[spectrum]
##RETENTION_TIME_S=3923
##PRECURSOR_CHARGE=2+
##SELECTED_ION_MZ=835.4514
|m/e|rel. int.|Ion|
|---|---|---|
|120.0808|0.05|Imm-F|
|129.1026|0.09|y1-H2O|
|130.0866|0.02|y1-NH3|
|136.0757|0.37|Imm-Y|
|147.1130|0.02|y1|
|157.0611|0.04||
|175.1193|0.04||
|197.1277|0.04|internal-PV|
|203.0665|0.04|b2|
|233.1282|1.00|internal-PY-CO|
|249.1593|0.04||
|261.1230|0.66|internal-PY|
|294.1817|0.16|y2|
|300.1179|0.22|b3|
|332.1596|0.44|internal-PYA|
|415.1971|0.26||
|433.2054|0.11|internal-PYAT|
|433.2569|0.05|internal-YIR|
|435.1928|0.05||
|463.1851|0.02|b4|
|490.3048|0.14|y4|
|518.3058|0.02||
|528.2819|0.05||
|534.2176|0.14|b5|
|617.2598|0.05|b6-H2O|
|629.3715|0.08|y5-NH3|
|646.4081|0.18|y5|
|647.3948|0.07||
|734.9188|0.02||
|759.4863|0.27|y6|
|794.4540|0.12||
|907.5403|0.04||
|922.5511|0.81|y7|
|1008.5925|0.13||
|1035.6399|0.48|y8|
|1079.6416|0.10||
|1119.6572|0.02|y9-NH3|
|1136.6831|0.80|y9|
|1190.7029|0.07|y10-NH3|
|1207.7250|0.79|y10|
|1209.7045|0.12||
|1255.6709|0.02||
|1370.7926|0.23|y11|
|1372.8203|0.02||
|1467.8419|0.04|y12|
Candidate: SDPYATIYIRPVFK
Estimated confidence: 99%
Modifications: none | Calculated monoisotopic mass: 1668.8875 Da | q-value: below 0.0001

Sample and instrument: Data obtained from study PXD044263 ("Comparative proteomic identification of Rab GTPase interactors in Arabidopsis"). The material is from Arabidopsis thaliana. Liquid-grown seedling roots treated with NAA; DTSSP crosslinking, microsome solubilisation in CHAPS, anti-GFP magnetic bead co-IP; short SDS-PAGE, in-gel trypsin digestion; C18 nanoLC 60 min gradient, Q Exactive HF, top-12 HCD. Experimental condition: strain: Col-0; material: roots; treatment: naphthyl acetic acid; dose: 5 µM; time: 3 days after treatment (17 days growth); medium: 0.3x Murashige and Skoog, 1% sucrose, liquid; extract: anti-GFP co-immunoprecipitation of crosslinked microsomes. The digesting enzyme was trypsin.